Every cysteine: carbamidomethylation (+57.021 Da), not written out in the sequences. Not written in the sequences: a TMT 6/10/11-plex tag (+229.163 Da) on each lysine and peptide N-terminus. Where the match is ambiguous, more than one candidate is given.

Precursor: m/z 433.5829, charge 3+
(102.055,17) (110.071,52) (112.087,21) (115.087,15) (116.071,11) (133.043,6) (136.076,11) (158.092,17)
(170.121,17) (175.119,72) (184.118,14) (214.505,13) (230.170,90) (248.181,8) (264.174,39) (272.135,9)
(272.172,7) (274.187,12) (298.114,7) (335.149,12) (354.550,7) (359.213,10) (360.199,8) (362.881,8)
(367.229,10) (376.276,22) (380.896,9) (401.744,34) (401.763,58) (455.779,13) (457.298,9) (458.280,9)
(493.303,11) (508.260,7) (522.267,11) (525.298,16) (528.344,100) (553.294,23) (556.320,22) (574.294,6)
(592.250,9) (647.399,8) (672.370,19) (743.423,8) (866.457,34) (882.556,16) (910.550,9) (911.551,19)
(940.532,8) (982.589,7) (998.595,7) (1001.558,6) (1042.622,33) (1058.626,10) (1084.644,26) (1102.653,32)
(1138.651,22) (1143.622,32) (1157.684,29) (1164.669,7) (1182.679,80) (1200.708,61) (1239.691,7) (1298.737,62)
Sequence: EVERPVANR, probability 90%
PTMs: only the fixed ones
Molecular formula: C52[13C]4H96N17[15N]O17
Theoretical neutral mass: 1297.7305 Da
Bond coverage: 5 of 8
Taxon: Homo sapiens
Observed mass: 1297.727 Da
Order taken from the database: E3-R4, P5-V6, A7-N8
What each peak is:
tag ion 230.170
y_1 175.119
p 1298.737
y_5 556.320
immonium R-NH3 112.087
immonium E 102.055
y_1-NH3 158.092
b_1 359.213
b_2 458.280
y_2-NH3 272.135
b_4 743.423
y_3 360.199
y_8 940.532

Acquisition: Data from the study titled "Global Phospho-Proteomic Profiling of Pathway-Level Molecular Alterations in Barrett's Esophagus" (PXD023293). Sample from Homo sapiens. Recorded for this sample: material: esophageal biopsy; multiplexed: Barrett's esophagus, paired adjacent normal and non-Barrett's control biopsies. The proteins had been digested by trypsin. Analysis was carried out on Q Exactive HF-X. Multiply charged fragments may be listed at their singly charged m/z, since the data were charge-deconvoluted.